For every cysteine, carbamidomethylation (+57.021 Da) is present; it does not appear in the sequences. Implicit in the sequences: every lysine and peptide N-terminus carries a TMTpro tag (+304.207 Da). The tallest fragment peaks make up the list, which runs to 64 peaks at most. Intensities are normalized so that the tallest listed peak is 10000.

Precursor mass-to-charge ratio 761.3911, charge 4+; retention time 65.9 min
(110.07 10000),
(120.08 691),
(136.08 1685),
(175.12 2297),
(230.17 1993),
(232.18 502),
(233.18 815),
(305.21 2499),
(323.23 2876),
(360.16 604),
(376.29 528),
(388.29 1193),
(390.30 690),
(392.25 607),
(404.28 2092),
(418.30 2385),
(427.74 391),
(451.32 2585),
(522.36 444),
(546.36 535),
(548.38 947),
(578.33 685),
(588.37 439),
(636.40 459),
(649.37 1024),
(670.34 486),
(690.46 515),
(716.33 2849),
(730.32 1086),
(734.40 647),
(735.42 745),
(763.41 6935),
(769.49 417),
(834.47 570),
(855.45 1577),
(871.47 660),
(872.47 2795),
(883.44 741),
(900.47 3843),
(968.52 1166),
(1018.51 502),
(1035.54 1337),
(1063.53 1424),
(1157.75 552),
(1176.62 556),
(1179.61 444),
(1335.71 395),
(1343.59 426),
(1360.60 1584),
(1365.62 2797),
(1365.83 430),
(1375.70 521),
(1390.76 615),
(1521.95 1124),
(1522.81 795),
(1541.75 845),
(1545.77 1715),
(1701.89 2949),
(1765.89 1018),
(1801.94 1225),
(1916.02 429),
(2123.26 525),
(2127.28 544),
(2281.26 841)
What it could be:
1) ICANHYITPMM(+15.99)ELKPNAGSDR | 0.65
2) ICANHYITPM(+15.99)MELKPNAGSDR | 0.30
Positional isomers that this scan does not fully resolve.
Protein match: RAN binding protein 1 (Ranbp1, D4A2G9)
Residues: 114-134
Protein's organism: Rattus norvegicus
Fragment ions, taking the likeliest candidate: immonium H (110.07), b4 (763.41), b5 (900.47), y13-CH4SO (1701.89), y7 (716.33), a5 (872.47), tag ion (305.21), b1 (418.30), y1 (175.12), immonium Y (136.08), b6 (1063.53), a6 (1035.54), b3 (649.37), y13 (1765.89), a4 (735.42), y13++ (883.44), a1 (390.30), b2 (578.33), y10 (1390.76), y3-NH3 (360.16), b7 (1176.62), y15-CH4SO (1916.02)

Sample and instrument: organism=Rattus norvegicus. Peptides were generated by digestion with trypsin. The instrument in this experiment was Q Exactive HF.